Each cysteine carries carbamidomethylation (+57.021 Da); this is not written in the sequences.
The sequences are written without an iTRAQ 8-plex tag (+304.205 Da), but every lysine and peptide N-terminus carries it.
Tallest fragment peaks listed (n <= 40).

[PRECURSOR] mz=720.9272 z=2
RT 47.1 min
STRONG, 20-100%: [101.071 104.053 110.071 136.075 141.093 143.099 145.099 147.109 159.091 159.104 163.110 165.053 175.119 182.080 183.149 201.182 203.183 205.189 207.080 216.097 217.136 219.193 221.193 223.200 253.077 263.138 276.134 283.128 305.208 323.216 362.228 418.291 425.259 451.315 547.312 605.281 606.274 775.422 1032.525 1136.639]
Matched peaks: 110.071 [immonium H]; 175.119 [y1]; 362.228 [b1]; 425.259 [y3]
Peptide matches:
  GLAEILDIHR | 55%

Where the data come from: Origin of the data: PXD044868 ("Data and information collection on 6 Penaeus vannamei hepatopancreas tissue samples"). The origin of the sample is Penaeus vannamei. Experimental condition: material: hepatopancreas; treatment: white spot syndrome virus infection; time: 12 h post infection. Proteolytic enzyme: trypsin. Instrument used: Q Exactive HF.